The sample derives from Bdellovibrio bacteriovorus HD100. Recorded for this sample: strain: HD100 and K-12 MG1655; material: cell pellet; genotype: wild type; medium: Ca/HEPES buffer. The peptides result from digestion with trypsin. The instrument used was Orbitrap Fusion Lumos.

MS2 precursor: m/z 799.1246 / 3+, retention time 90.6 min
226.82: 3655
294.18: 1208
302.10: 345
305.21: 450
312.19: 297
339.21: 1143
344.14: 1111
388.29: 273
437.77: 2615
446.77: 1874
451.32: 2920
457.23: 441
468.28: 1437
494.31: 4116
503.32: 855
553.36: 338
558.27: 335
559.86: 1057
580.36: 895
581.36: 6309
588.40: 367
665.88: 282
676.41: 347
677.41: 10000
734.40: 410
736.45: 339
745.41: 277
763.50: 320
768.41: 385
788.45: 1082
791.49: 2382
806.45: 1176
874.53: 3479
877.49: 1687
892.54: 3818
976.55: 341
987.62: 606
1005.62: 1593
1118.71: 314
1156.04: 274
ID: [+304.2071]-YIPLTILDDAVAEPEK[+304.2071] (very high, 99%)
Precursor mass error: -1.0 ppm | Backbone bonds with an ion: 12 of 15 | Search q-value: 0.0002 | Source protein: Putative UVB-resistance protein (Bd2486, Q6MKB8) | Organism: Bdellovibrio bacteriovorus | Measured neutral mass: 2394.352 Da | Stretches of unproven order: P3-L4, D8-A10
What each peak is: {"451.32": "y1", "580.36": "y2", "677.41": "y3", "339.21": "y3^2", "806.45": "y4", "877.49": "y5", "976.55": "y6", "468.28": "b1", "581.36": "b2", "791.49": "b4", "892.54": "b5", "1005.62": "b6", "1118.71": "b7", "788.45": "y4-H2O", "874.53": "b5-H2O", "987.62": "b6-H2O", "553.36": "a2", "763.50": "a4", "294.18": "internal-PLT-H2O", "302.10": "internal-DDA", "312.19": "internal-PLT", "344.14": "internal-LDD", "457.23": "internal-ILDD", "305.21": "tag ion"}